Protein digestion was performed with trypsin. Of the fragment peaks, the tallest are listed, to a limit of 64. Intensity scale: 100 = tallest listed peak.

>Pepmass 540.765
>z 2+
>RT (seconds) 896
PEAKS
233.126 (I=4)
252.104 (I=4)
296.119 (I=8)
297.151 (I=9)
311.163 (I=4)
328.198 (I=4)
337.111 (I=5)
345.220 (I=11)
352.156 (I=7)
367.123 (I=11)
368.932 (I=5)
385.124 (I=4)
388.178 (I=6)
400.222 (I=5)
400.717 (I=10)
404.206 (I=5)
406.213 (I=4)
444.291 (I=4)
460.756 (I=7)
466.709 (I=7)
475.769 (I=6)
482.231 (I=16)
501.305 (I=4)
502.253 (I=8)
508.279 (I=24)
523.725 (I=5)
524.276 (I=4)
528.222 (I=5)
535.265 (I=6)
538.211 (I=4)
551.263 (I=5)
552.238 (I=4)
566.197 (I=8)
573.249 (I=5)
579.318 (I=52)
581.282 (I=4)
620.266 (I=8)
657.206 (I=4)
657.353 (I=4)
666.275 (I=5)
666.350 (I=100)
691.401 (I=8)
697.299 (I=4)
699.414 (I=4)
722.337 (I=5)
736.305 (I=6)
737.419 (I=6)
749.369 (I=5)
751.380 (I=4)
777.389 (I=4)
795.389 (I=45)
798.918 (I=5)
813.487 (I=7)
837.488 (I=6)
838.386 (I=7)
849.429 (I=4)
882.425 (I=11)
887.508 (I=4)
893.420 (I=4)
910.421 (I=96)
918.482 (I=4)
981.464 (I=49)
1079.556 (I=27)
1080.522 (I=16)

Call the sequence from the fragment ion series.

The 2+ precursor at m/z 540.765 corresponds to a neutral mass of 1079.515 Da.

y series, read from the C-terminus, starting from water plus a proton (19.018):
y ion 345.220: +326.202 = residues left unassigned
y ion 508.279: +163.059 = Y
y ion 579.318: +71.039 = A
y ion 666.350: +87.032 = S
y ion 795.389: +129.039 = E
y ion 910.421: +115.032 = D
y ion 981.464: +71.043 = A
MH+ exceeds the last y ion by 99.06, corresponding to V

Take a proton (1.007) as the start and read the b series from the N-terminus:
b ion 573.249: +572.242 = residues left unassigned
b ion 736.305: +163.056 = Y
From the last b ion to the whole peptide (MH+ - H2O): 326.21 = residues left unassigned

Together the steps give VADESAY<326.202>, with each open stretch written as its mass.

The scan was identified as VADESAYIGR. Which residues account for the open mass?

IGR accounts for the 326.202 gap (calc. 326.207).
Calculated mass 1079.525 Da; observed 1079.515 Da.

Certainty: near certain
Marked peaks: y3-NH3 = 328.198; y3 = 345.220; y9-H2O^2 = 482.231; y4 = 508.279; b6 = 573.249; y5 = 579.318; y6 = 666.350; b7 = 736.305; y7-H2O = 777.389; y7 = 795.389; y8 = 910.421; y9 = 981.464; prec = 1080.522